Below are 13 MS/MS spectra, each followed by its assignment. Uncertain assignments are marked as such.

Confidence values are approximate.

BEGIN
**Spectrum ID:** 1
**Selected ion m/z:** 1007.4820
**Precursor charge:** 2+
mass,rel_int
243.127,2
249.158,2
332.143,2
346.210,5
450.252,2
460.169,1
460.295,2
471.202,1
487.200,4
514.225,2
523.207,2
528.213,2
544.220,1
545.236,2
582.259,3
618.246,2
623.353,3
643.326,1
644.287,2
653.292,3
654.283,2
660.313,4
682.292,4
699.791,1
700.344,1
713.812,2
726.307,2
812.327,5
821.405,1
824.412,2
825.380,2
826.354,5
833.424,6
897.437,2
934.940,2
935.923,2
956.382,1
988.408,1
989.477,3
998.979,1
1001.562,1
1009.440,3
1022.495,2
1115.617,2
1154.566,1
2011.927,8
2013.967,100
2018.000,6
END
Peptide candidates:
* WYHGHMSGGQAETLLQAK 90%
Chemical formula: C89H132N26O26S; Explained intensity: 59%; Backbone bonds with an ion: 7 of 17; Order taken from the database: W1-H3, H5-M6, Q10-L15, Q16-K18
Identified fragments:
- 332.143: b2-H2O
- 346.210: y3
- 487.200: b3
- 544.220: b4
- 812.327: b6
- 824.412: y16-NH3^2
- 826.354: b15-NH3^2
- 956.382: b8
- 998.979: precursor-NH3^2
- 1001.562: y9
- 1115.617: y11
- 2013.967: precursor

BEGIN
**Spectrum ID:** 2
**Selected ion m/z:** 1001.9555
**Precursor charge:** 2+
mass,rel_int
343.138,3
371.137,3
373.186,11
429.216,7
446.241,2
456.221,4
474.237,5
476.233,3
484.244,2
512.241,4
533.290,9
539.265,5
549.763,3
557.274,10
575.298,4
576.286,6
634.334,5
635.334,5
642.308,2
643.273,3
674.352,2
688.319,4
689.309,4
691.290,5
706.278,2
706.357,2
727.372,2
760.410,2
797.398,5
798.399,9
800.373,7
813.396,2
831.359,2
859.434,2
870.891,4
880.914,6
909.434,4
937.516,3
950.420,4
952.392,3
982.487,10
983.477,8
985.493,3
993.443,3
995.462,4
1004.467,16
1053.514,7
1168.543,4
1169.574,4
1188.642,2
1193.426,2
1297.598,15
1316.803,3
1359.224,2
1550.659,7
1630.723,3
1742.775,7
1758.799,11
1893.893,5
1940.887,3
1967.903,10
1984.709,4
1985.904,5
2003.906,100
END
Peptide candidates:
* LMQTTMEDAGQYTC(+57.02)VVR 99%
Chemical formula: C82H135N23O29S3; Explained intensity: 28%; Backbone bonds with an ion: 10 of 16; Order taken from the database: L1-M2, T5-M6, G10-Q11, C14-R17
Identified fragments:
- 373.186: b3
- 446.241: a4
- 456.221: b4-H2O
- 474.237: b4
- 533.290: y4
- 557.274: b5-H2O
- 634.334: y5
- 688.319: b6-H2O
- 689.309: b6-NH3
- 797.398: y6
- 870.891: y15-H2O^2
- 982.487: y8
- 993.443: precursor-NH3^2
- 1053.514: y9
- 1168.543: y10
- 1297.598: y11
- 1630.723: y14
- 1758.799: y15

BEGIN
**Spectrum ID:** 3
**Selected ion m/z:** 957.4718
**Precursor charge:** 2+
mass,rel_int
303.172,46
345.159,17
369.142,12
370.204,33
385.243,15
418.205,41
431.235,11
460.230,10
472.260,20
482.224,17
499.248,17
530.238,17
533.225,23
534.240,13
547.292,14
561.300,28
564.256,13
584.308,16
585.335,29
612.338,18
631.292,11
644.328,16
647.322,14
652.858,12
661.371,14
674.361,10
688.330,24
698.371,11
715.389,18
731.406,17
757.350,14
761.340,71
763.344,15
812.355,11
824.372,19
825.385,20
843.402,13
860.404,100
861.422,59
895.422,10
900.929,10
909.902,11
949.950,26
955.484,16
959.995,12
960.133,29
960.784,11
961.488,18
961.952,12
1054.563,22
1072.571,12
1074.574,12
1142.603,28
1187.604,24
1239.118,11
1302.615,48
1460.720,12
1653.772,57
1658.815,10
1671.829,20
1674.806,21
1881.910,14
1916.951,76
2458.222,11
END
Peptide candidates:
* LQQELM(+15.99)TLM(+15.99)VYEDLR 90%
Chemical formula: C82H136N20O28S2; Explained intensity: 19%; Backbone bonds with an ion: 5 of 14; Order taken from the database: M6-T7, L8-R15
Identified fragments:
- 370.204: b3
- 482.224: b4-NH3
- 499.248: b4
- 612.338: b5
- 843.402: b7-NH3
- 860.404: b7
- 900.929: y14^2
- 955.484: b8-H2O
- 1302.615: y10

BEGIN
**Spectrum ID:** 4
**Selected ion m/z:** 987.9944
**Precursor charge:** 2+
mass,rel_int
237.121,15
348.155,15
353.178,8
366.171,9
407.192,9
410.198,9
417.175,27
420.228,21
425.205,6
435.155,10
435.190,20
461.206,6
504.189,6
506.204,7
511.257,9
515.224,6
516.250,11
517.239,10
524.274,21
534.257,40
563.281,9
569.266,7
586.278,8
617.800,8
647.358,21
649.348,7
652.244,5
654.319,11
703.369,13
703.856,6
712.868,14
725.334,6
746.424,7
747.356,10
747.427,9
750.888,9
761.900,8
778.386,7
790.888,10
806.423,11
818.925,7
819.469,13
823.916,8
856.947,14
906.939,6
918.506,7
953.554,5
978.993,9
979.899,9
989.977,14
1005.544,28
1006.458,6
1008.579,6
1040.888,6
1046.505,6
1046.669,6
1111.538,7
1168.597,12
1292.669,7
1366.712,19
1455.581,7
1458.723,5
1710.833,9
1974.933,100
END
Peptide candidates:
* TYTSVGPTYSTAVLNC(+57.02)LK 99%
Chemical formula: C87H139N21O29S; Explained intensity: 34%; Backbone bonds with an ion: 9 of 17; Order taken from the database: T1-T3, V5-G6, P7-T8, T11-A12, L14-N15, C16-K18
Identified fragments:
- 237.121: a2
- 348.155: b3-H2O
- 366.171: b3
- 420.228: y3
- 435.190: b4-H2O
- 517.239: y4-NH3
- 534.257: b5-H2O
- 647.358: y5
- 703.369: y13-H2O^2
- 703.856: y13-NH3^2
- 746.424: y6
- 761.900: y14^2
- 918.506: y8
- 978.993: precursor-H2O^2
- 1005.544: y9
- 1168.597: y10
- 1366.712: y12

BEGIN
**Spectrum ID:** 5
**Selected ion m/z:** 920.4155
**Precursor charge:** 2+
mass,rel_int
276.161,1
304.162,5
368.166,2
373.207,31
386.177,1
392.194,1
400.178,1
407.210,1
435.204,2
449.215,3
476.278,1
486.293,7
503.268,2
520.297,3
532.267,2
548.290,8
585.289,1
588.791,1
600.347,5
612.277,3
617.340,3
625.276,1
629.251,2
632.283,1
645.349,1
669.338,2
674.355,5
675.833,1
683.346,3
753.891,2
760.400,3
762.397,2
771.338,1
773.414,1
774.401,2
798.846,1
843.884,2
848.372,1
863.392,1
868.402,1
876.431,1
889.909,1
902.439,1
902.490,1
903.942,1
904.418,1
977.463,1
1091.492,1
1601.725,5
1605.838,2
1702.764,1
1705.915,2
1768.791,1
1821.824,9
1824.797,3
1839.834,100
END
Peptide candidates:
* HTEMIHNYMEHLER 90%
Chemical formula: C78H118N24O24S2; Explained intensity: 48%; Backbone bonds with an ion: 7 of 13; Order taken from the database: E3-I5, Y8-M9, E10-L12, E13-R14
Identified fragments:
- 304.162: y2
- 612.277: b5
- 683.346: y5
- 863.392: b7
- 977.463: y7
- 1091.492: y8
- 1601.725: y12
- 1702.764: y13
- 1839.834: precursor

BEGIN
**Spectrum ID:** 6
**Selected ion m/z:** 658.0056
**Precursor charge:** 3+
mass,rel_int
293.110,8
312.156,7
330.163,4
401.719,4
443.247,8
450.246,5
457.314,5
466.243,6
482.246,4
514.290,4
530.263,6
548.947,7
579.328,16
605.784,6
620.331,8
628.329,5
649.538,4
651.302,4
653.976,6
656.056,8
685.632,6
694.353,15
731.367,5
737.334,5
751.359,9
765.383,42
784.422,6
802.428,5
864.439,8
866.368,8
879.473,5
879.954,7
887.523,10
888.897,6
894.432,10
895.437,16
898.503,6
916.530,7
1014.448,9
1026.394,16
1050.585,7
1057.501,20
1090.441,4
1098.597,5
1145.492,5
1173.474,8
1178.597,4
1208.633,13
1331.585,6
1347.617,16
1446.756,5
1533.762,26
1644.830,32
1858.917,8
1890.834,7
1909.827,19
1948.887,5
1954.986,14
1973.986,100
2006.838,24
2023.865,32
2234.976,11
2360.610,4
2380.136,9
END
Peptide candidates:
* LKSKEDTIYEADLQYR 99%
Chemical formula: C87H138N22O30; Explained intensity: 22%; Backbone bonds with an ion: 9 of 15; Order taken from the database: K2-K4, E5-T7, Q14-R16
Identified fragments:
- 312.156: int DTI-H2O
- 330.163: int DTI
- 401.719: b7^2
- 457.314: b4
- 466.243: y3
- 579.328: y4
- 694.353: y5
- 765.383: y6
- 784.422: b7-H2O
- 802.428: b7
- 894.432: y7
- 898.503: b8-NH3
- 1057.501: y8
- 1858.917: y15

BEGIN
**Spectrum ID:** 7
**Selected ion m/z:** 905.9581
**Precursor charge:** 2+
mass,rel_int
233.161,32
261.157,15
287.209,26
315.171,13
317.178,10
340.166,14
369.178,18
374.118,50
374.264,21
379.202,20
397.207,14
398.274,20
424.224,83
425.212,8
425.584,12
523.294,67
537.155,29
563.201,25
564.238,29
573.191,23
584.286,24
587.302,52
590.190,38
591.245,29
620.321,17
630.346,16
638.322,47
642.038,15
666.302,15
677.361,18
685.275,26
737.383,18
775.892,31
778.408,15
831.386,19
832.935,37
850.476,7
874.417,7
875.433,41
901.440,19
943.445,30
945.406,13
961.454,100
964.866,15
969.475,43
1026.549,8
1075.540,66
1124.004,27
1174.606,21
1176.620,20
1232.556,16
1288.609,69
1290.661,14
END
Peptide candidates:
* FIYVDVLSEDEEKPK 99%
Chemical formula: C83H127N17O28; Explained intensity: 43%; Backbone bonds with an ion: 8 of 14; Order taken from the database: F1-I2, E9-D10, E11-K15
Identified fragments:
- 233.161: a2
- 261.157: b2
- 374.118: int EDE
- 424.224: b3
- 523.294: b4
- 587.302: y10^2
- 630.346: y5
- 638.322: b5
- 737.383: b6
- 775.892: y13^2
- 850.476: b7
- 874.417: y7
- 943.445: y8-H2O
- 961.454: y8
- 1288.609: y11

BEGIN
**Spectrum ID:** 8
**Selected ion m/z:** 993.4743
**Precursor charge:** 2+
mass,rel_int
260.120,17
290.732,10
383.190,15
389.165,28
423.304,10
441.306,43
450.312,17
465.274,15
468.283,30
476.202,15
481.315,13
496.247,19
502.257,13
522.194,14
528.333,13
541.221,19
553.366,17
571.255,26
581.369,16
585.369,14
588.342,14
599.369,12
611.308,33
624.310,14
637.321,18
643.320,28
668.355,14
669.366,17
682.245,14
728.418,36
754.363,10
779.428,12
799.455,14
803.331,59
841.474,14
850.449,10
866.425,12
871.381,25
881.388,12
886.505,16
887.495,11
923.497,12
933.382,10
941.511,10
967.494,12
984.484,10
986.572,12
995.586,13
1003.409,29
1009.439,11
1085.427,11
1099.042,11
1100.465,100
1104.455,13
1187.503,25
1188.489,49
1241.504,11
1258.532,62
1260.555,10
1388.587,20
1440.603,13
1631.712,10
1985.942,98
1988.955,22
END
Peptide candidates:
* LIITSAEASPAEC(+57.02)C(+57.02)QHAK 99%
Chemical formula: C82H136N24O29S2; Explained intensity: 47%; Backbone bonds with an ion: 9 of 17; Order taken from the database: L1-T4, A11-E12, C13-Q15, H16-K18
Identified fragments:
- 389.165: int TSAE
- 423.304: b4-H2O
- 441.306: b4
- 528.333: b5
- 581.369: b6-H2O
- 599.369: b6
- 728.418: b7
- 799.455: b8
- 803.331: y6
- 871.381: y16-H2O^2
- 886.505: b9
- 984.484: precursor-H2O^2
- 1003.409: y8
- 1100.465: y9
- 1187.503: y10
- 1241.504: y11-NH3
- 1258.532: y11
- 1440.603: y13-H2O
- 1631.712: b15
- 1985.942: precursor

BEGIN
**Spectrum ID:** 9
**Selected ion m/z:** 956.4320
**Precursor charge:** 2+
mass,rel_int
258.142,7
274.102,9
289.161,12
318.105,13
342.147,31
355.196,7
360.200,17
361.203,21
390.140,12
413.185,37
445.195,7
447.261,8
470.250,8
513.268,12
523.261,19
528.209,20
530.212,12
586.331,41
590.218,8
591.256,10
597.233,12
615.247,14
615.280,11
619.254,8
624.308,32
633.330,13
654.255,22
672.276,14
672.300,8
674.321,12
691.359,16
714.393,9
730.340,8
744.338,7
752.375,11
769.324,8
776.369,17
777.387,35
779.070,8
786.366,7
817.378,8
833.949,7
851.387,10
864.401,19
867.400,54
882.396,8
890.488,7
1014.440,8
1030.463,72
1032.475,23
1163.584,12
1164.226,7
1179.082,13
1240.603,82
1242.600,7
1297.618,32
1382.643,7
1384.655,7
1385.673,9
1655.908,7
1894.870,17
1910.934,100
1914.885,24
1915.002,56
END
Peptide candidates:
* (-17.03)-QVMADSGPIYDQTYAGGR 99%
Chemical formula: C82H122N22O29S; Explained intensity: 47%; Backbone bonds with an ion: 14 of 17; Order taken from the database: Q1-V2, G16-R18
Identified fragments:
- 274.102: int ADS
- 289.161: y3
- 342.147: b3
- 355.196: int SGPI
- 360.200: y4
- 413.185: b4
- 523.261: y5
- 528.209: b5
- 597.233: b6-H2O
- 615.247: b6
- 624.308: y6
- 654.255: b7-H2O
- 672.276: b7
- 752.375: y7
- 769.324: b8
- 851.387: y16^2
- 864.401: b9-H2O
- 867.400: y8
- 882.396: b9
- 1030.463: y9
- 1240.603: y11
- 1297.618: y12
- 1384.655: y13

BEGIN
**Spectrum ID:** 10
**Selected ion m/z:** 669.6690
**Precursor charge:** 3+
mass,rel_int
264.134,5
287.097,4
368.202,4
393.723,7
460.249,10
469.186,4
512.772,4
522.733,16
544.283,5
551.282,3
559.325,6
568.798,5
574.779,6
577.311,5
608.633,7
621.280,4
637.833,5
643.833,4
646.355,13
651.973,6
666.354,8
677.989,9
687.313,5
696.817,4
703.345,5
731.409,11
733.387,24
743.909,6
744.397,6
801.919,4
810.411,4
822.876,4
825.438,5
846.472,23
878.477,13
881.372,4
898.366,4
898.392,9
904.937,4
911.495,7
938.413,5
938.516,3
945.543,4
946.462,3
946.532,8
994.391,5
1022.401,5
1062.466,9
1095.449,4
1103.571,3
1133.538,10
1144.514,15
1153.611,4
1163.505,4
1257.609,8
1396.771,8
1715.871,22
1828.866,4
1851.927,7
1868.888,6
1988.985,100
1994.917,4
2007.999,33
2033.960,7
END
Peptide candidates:
* QYNDGLSHFVISSVSPTR 90%
Chemical formula: C88H135N25O29; Explained intensity: 30%; Backbone bonds with an ion: 8 of 17; Order taken from the database: Q1-Y2, N3-D4, G5-F9, S15-R18
Identified fragments:
- 264.134: a2
- 460.249: y4
- 522.733: b9-H2O^2
- 559.325: y5
- 646.355: y6
- 733.387: y7
- 743.909: y14^2
- 846.472: y8
- 898.366: b8-NH3
- 945.543: y9
- 1062.466: b9
- 1144.514: b10-NH3
- 1257.609: b11-NH3
- 1715.871: y16

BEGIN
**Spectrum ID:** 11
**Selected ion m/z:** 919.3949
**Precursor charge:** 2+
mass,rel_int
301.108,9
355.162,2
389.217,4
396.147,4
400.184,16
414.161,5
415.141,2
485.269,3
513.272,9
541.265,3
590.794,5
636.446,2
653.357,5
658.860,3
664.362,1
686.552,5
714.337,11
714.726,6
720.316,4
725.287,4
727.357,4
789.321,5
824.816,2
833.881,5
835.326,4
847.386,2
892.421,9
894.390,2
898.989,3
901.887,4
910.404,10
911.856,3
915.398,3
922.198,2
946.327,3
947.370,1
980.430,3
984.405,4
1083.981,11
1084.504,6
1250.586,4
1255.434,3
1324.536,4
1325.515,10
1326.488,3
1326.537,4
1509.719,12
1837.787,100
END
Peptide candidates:
* YYSHVDYRDYDEGR 60%
Identified fragments:
- 414.161: b3
- 910.404: y7
- 1084.504: b8
- 1837.787: precursor

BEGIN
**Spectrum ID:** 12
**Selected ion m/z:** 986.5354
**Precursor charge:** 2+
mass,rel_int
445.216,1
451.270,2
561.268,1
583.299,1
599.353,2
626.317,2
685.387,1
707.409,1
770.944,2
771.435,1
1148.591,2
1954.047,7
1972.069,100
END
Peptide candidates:
* GFLDQASGSAVLLLRPGDR 60%
Identified fragments:
- 561.268: b5
- 583.299: y5-NH3
- 1972.069: precursor

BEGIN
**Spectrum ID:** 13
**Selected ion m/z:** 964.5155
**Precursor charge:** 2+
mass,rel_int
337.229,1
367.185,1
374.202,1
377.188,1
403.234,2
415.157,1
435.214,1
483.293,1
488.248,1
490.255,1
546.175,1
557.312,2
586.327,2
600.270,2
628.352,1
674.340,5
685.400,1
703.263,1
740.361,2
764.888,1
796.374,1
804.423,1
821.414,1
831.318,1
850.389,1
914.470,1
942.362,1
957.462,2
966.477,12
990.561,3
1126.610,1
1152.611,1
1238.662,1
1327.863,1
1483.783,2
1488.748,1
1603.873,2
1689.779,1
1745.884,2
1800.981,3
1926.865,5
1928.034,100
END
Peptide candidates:
* GAPVSVYQIVVEEERPR 90%
Chemical formula: C85H138N24O27; Explained intensity: 6%; Backbone bonds with an ion: 5 of 16; Order taken from the database: G1-V4, S5-Y7, I9-V10, V11-E13, E14-R17
Identified fragments:
- 557.312: y4
- 674.340: b7
- 914.470: y7
- 1126.610: y9
- 1603.873: y13

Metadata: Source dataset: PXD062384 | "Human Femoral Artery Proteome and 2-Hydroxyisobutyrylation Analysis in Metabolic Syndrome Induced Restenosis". The sample was sourced from Homo sapiens. The peptides result from digestion with trypsin. Mass spectrometer used: timsTOF Pro. Multiply charged fragments may be listed at their singly charged m/z, since the data were charge-deconvoluted.